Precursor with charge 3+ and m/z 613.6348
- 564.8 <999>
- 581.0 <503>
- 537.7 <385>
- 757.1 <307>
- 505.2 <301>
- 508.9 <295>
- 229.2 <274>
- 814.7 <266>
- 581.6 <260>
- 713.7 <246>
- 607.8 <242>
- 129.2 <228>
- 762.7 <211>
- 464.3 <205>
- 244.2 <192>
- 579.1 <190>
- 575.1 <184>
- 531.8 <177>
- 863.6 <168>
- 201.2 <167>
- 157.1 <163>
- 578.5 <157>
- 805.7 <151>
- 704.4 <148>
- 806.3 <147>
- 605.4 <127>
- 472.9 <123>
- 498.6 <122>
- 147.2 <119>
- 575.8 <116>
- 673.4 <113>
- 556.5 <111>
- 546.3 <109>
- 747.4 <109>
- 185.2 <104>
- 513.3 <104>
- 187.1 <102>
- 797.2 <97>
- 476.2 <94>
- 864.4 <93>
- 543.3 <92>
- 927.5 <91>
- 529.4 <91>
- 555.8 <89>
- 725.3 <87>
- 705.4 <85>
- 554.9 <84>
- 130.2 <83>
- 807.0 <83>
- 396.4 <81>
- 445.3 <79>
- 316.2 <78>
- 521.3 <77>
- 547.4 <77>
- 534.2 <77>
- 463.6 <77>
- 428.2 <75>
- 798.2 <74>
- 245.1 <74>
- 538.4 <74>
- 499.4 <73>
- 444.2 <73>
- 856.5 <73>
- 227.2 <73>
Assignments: 147.2 = y1+, 476.2 = y4+, 605.4 = y5+, 704.4 = y6+, 762.7 = y13++, 537.7 = y14+++, 863.6 = y15++, 229.2 = b2+, 316.2 = b3+, 129.2 = y1-H2O+, 757.1 = y14-H3PO4++, 505.2 = y14-H3PO4+++, 725.3 = b7-H3PO4+, 201.2 = a2+, 508.9 = y9++ or y13+++, 713.7 = y13-H3PO4++ or y12++, 806.3 = b7-NH3+ or y14++, 581.0 = p-H3PO4+++, 607.8 = p-H2O+++, 705.4 = y6+ M+1
Interpretation: LDSPSRS(ph)PSKVEVTEK (prob. 90%); alternatively LDSPSRSPS(ph)KVEVTEK (prob. 5%)
Same sequence; the site is what is uncertain.
PTMs: phosphorylation on S7; Chemical formula: C74H128N21O31P; Calculated monoisotopic mass: 1837.8823 Da; Explained intensity: 42%; Bonds covered: 7 of 15; Species: Homo sapiens; Stretches of unproven order: P4-K10, V13-E15

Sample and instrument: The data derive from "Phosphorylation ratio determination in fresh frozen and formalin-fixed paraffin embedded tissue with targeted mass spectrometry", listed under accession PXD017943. The sample is from Homo sapiens. Source instrument: Orbitrap Fusion Lumos. Fragment tolerance: 0.5 m/z.